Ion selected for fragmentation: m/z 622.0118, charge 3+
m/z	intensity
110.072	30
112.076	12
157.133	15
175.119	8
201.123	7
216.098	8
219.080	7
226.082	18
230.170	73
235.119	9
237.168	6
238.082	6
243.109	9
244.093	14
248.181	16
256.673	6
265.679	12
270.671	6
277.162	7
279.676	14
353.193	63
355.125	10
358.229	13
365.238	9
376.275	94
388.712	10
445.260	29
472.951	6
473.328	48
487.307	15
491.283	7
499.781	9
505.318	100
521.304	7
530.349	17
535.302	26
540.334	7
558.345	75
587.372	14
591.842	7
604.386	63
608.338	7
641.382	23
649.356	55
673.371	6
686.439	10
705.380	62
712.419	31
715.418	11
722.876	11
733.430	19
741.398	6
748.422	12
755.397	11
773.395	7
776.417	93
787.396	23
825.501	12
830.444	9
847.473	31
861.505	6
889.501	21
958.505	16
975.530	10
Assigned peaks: y1 +K(tmt) (376.275); y2 +E (505.318); y3 +V (604.386); y4 +E (733.430); y5 +N (847.473); y6 +Q (975.530); b1 +(tmt)-Q (358.229); b2 +S (445.260); b3 +I (558.345); b4 +M(ox) (705.380); b5 +A (776.417); b6 +I (889.501); y2-H2O (487.307); y4-H2O (715.418); y5-NH3 (830.444); y6-NH3 (958.505); b3-H2O (540.334); b4-CH4SO (641.382); b5-CH4SO (712.419); b6-CH4SO (825.501); a3 (530.349); a5 (748.422); a6 (861.505); int(SI) (201.123); int(NE-CO) (216.098); int(M(ox)A) (219.080); int(NE-H2O) (226.082); int(QN) (243.109); int(NE) (244.093); intact tag (230.170)
Rank 1: (tmt)-QSIM(ox)AIQNEVEK(tmt)
Assignment confidence: 0.99
Alternatives: none in contention
PTMs: a TMT 6/10/11-plex tag on the N-terminus, oxidation on M4 and a TMT 6/10/11-plex tag on K12; Molecular formula: C74[13C]8H140N18[15N]2O26S; Theoretical neutral mass: 1863.0177 Da; Error: -2.2 ppm; Matched intensity: 64%; Bond coverage: 11 of 11; From protein: F-actin cross-linking protein (ACTN2, F6R1M6); Taxon: Equus caballus; Order not shown by the fragments: none

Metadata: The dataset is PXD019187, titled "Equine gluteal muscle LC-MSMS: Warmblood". Species of origin: Equus caballus. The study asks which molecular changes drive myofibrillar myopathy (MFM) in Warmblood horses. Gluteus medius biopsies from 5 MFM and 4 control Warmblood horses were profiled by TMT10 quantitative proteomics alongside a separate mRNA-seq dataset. Snap-frozen gluteal muscle in RIPA buffer; FASP trypsin digest; C18 desalting; TMT10 labelling, pooled; OFFGEL fractionation into 12 fractions; EASY-nLC 1200 C18 nano-LC; Q Exactive HF-X, top 20 HCD. Cleaved with trypsin.